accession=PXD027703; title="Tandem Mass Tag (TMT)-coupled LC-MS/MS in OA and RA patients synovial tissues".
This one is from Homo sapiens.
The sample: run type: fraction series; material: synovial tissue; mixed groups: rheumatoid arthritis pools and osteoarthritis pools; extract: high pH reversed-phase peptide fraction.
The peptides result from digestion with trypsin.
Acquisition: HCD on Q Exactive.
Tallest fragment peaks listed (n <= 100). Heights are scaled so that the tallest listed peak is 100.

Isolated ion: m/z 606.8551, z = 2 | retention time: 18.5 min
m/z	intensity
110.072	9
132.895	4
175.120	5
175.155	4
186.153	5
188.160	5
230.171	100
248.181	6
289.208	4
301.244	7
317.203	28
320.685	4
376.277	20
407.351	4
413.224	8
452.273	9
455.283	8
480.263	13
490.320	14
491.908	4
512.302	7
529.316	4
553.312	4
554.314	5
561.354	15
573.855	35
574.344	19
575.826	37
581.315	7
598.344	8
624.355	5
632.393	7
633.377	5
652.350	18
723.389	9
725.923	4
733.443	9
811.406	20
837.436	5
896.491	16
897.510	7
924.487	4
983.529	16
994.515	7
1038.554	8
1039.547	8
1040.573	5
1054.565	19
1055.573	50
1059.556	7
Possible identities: {"(+229.16)-SYTAANK(+229.16)": "very high"}
PTMs: a TMT 6/10/11-plex tag on the N-terminus and a TMT 6/10/11-plex tag on K7
Precursor mass error: +3.3 ppm
Explained intensity: 44%
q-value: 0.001
Source protein: Cytochrome c (CYCS, P99999)
Protein positions: 48-54
Protein's organism: Homo sapiens
Measured neutral mass: 1211.696 Da
Stretches of unproven order: none
Peak labels:
376.277 → y1
490.320 → y2
561.354 → y3
632.393 → y4
733.443 → y5
317.203 → b1
480.263 → b2
581.315 → b3
652.350 → b4
723.389 → b5
837.436 → b6
289.208 → a1
452.273 → a2
553.312 → a3
624.355 → a4
598.344 → parent-NH3++
230.171 → tag ion